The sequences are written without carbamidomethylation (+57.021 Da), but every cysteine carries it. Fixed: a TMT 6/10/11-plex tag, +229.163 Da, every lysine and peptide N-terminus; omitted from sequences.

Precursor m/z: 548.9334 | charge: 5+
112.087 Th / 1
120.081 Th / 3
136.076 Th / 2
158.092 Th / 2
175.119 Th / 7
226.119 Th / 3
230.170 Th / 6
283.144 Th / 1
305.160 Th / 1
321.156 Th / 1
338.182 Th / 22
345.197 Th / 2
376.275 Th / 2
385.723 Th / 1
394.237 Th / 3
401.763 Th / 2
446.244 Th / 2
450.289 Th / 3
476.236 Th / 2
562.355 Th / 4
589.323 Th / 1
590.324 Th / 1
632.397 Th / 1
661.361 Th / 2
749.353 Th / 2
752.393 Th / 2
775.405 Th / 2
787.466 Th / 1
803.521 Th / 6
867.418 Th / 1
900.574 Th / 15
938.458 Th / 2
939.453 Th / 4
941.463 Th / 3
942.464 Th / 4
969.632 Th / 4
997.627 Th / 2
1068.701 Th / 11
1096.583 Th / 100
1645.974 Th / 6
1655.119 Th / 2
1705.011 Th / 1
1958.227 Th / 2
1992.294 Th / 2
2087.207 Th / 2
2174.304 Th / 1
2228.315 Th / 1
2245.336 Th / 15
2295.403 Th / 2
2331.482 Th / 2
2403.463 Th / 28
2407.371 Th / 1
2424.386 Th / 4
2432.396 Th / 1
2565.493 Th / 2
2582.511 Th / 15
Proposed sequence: TDTSDKKLQLIKDYR (highly likely)
Modified residues: only the fixed ones
Monoisotopic mass: 2739.6306 Da
Precursor mass error: +0.0 ppm
Explained intensity: 24%
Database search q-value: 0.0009
Source protein: 14-3-3 protein theta (YWHAQ, P27348)
Location: 69-83
Species: Homo sapiens
Order not fixed by the main ion series: T1-D2, T3-D5, K6-Q9, L10-D13
Labelled peaks:
imm. R-NH3	112.09
imm. Y	136.08
y1-NH3	158.09
y1	175.12
intact tag	230.17
y2-NH3	321.16
y2	338.18
b2	446.24
b5	749.35
b9	1705.01
y10	1992.29
y13	2295.40
b13	2403.46

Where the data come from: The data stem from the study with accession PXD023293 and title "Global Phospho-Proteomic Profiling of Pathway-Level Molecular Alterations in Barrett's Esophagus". In terms of species, the sample is from Homo sapiens. Protein cleavage by trypsin. These spectra were measured on Q Exactive HF-X. These are deconvoluted peaks, so an ion of higher charge, the precursor included, can appear at its 1+ m/z.